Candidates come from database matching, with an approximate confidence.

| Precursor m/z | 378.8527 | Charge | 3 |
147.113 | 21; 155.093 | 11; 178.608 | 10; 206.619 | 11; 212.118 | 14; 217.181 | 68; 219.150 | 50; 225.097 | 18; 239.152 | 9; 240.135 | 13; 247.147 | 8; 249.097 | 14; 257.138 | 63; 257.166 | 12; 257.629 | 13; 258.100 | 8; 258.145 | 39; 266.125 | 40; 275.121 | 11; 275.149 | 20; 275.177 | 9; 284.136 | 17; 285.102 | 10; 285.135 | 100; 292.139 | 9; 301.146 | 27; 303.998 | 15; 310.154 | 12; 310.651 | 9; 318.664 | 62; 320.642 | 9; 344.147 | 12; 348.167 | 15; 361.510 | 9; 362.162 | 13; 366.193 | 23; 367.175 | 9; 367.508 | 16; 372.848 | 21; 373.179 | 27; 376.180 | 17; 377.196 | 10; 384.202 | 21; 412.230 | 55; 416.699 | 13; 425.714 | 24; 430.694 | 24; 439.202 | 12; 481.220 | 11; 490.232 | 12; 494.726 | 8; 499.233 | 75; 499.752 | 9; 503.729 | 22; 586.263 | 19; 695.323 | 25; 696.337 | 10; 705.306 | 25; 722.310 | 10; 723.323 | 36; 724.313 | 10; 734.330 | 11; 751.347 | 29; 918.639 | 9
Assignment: HFVDSHHQK
Conf.: confident, 99%
Mods: none; Error: -0.3 ppm; Explained intensity: 68%; Protein match: Staphylococcal nuclease domain-containing protein 1 (SND1, Q863B3); Residues: 185-193; Residues whose order the peaks leave open: H1-F2
Assignments:
285.135: b2
499.233: b4
257.138: a2
318.664: y5^2
412.230: y3
219.150: int. FV-CO
266.125: int. HQ
258.145: y2-NH3
723.323: b6
751.347: y6
373.179: prec-NH3^3
695.323: a6
705.306: b6-H2O
425.714: y7^2
430.694: b7^2
366.193: b3-H2O
147.113: y1
372.848: prec-H2O^3
384.202: b3
275.149: y4^2
586.263: b5
225.097: int. SH
376.180: y6^2
362.162: b6^2
310.154: y5-NH3^2
734.330: y6-NH3
206.619: y3^2
481.220: b4-H2O
275.177: y2
367.175: y6-H2O^2
247.147: int. FV
494.726: b8^2

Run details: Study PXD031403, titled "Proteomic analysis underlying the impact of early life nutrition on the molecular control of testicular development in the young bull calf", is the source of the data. Biological source: Bos taurus. Recorded for this sample: material: testes parenchyma. The enzyme used for digestion was trypsin. Run on Q Exactive, fragmented with HCD.